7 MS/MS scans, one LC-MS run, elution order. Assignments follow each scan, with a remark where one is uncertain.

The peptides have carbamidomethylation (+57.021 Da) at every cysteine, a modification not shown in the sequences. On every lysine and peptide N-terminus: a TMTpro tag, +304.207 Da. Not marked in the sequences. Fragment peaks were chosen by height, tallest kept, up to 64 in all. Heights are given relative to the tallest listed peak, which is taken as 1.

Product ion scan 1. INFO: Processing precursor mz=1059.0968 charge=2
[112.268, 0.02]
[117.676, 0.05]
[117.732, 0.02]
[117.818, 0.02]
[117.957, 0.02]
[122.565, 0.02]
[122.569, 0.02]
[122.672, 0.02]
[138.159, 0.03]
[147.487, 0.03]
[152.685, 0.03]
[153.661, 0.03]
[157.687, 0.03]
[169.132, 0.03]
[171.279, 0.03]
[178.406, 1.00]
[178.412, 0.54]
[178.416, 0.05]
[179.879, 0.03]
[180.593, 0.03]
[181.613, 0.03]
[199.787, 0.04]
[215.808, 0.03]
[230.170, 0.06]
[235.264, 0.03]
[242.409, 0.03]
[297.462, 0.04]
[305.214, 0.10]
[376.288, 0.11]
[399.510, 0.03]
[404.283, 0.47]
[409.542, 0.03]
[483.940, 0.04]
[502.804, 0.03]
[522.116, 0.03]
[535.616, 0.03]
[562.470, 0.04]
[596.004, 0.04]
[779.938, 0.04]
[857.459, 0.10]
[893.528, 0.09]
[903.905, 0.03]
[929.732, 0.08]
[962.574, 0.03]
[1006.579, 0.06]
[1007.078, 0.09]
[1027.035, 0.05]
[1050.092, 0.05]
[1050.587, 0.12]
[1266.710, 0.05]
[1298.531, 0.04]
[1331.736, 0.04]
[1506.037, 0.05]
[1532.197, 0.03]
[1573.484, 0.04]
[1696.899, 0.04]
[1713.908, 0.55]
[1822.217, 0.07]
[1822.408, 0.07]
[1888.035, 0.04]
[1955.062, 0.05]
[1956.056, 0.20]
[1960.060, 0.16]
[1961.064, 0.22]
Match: none found

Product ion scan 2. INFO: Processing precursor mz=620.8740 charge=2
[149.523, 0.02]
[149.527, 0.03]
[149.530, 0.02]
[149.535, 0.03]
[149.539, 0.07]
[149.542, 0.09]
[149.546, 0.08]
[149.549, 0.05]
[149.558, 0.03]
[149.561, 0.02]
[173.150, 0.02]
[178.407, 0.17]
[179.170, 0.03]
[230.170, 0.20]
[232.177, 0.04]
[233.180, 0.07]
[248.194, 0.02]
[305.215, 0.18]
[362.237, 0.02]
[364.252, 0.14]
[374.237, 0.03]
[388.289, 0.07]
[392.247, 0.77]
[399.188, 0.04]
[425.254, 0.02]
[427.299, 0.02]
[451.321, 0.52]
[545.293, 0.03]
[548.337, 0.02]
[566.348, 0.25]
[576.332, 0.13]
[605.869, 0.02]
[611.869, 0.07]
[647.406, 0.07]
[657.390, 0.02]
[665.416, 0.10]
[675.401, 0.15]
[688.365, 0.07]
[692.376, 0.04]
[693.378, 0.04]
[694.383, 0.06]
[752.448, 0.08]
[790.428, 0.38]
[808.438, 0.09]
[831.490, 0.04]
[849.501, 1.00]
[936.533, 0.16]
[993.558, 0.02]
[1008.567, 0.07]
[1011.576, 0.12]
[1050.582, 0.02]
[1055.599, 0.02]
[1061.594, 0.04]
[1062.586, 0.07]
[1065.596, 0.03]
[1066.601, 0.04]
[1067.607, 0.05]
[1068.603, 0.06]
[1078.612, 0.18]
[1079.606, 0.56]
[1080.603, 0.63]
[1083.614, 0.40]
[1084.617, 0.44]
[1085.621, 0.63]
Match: none found

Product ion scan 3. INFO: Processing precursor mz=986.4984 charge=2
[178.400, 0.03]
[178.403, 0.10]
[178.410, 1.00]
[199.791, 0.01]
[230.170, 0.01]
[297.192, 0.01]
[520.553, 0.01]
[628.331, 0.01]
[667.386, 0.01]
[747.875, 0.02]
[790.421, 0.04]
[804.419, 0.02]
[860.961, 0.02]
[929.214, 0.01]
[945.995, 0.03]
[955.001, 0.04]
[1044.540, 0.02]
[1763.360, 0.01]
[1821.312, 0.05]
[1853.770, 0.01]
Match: unidentified

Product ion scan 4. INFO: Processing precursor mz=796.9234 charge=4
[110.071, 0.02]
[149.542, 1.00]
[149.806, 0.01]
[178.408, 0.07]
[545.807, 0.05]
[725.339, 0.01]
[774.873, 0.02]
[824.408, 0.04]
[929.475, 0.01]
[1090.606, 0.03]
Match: unassigned

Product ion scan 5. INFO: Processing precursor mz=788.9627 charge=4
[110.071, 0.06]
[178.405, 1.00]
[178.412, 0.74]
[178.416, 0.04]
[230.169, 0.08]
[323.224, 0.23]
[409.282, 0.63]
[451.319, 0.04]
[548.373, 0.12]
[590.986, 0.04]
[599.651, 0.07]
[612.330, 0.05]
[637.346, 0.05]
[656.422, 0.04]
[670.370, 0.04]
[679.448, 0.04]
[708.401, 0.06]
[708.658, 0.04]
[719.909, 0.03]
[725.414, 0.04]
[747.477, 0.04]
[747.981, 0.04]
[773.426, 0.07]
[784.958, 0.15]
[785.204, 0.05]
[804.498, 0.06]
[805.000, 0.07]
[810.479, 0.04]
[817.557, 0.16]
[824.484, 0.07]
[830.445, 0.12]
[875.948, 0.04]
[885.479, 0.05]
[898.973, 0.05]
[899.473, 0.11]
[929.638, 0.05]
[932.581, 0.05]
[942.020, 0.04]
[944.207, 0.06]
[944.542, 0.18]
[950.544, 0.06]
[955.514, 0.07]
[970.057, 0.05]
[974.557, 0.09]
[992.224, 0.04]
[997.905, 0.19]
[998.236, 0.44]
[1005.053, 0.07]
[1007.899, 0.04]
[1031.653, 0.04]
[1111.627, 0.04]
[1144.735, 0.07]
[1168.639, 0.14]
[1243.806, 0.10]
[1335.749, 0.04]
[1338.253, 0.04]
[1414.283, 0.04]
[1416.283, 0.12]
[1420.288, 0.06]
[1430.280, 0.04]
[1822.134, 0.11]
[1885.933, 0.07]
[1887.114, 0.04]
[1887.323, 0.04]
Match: unidentified

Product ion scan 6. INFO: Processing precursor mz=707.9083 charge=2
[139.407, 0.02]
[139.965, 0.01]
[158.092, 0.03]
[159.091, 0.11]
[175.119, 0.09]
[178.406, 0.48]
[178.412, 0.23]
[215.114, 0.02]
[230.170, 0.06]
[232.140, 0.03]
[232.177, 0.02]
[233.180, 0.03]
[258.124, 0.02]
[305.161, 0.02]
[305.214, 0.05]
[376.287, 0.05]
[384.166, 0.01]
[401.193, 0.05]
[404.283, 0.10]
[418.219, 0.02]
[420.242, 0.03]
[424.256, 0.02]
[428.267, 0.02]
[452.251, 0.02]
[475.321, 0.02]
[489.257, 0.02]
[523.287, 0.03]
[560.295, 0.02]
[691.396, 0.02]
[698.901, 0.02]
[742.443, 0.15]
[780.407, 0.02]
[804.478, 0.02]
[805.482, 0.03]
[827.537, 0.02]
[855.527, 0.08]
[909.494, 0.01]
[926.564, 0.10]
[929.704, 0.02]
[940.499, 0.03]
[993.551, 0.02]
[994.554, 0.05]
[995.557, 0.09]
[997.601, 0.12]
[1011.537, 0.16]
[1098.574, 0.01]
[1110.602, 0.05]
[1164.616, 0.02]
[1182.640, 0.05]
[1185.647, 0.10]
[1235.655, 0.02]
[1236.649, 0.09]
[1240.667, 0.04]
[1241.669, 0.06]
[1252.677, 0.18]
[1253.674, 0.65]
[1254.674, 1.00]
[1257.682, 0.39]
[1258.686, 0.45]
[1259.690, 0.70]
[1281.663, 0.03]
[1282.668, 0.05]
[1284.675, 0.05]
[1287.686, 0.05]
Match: no confident match

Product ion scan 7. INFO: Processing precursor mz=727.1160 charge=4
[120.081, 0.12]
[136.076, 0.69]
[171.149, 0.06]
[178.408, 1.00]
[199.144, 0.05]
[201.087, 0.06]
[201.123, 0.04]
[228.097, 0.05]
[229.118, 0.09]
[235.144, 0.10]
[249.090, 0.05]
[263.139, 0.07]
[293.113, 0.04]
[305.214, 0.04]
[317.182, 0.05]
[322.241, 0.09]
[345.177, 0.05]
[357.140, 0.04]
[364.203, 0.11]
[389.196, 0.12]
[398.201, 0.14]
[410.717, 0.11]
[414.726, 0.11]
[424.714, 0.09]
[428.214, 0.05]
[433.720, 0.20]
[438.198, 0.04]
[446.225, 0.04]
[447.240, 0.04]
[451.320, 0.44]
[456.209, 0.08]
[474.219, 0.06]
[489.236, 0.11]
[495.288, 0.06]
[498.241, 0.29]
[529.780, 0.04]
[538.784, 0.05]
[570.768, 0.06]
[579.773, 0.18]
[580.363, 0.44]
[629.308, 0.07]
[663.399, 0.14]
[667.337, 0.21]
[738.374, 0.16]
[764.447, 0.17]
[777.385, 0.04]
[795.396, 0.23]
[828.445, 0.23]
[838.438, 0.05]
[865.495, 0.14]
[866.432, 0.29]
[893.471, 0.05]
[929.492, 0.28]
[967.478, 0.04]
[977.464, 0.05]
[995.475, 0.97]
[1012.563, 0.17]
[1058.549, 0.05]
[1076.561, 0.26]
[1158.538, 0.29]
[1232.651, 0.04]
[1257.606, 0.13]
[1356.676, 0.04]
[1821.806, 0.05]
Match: unidentified

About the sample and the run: The sample under study is from Homo sapiens. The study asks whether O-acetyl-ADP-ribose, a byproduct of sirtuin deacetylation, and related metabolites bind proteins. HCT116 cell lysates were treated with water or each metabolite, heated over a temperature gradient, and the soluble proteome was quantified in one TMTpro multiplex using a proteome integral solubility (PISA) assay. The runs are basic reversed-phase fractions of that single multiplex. The sample: strain: HCT116; material: cell lysate; extract: soluble fraction after 48-58 °C heat gradient; multiplexed treatments: water control, O-acetyl-ADP-ribose, ADP-ribose, nicotinamide, NAD, AMP (1 mM each). Proteins were subjected to digestion with trypsin. Fragmentation was carried out by HCD, with Orbitrap Fusion Lumos as the instrument.